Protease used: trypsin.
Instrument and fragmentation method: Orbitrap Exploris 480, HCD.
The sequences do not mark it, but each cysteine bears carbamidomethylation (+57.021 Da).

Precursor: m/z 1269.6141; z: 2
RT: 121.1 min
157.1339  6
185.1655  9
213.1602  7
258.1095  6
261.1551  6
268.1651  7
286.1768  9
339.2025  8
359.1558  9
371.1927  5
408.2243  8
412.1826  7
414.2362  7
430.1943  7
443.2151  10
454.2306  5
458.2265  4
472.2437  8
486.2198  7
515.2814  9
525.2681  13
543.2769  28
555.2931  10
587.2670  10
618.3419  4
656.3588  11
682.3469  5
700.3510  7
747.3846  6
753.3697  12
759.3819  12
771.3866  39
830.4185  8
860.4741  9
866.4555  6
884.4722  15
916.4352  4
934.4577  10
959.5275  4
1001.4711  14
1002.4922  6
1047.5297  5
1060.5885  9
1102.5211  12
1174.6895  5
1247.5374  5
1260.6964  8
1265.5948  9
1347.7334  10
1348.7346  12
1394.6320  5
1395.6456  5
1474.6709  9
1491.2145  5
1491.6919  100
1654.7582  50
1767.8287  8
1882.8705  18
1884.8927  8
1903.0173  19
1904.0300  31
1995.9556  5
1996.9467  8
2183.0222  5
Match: AITAGEIDIYPEYTGNAGFFFNK
Certainty: 99%
Modifications: none
Molecular formula: C119H168N26O36
Mass error: +0.9 ppm
Matched intensity: 66%
Backbone bonds with an ion: 16 of 22
Precursor neutral mass: 2537.214 Da
Order taken from the database: A1-T3, A4-G5, G15-N16, G18-F19, N22-K23
Identified fragments: 157.1339 a2 | 258.1095 int(AGE) | 261.1551 y2 | 268.1651 b3-H2O | 286.1768 b3 | 339.2025 b4-H2O | 359.1558 int(TAGE) | 371.1927 int(AGEI) | 408.2243 y3 | 414.2362 b5 | 515.2814 a6 | 525.2681 b6-H2O | 543.2769 b6 | 555.2931 y4 | 656.3588 b7 | 753.3697 b8-H2O | 759.3819 y6 | 771.3866 b8 | 830.4185 y7 | 866.4555 b9-H2O | 884.4722 b9 | 1001.4711 y9 | 1047.5297 b10 | 1102.5211 y10 | 1265.5948 y11 | 1394.6320 y12 | 1395.6456 y12 iso1 | 1474.6709 y13-NH3 | 1491.6919 y13 | 1654.7582 y14 | 1767.8287 y15 | 1882.8705 y16 | 1995.9556 y17 | 1996.9467 y17 iso1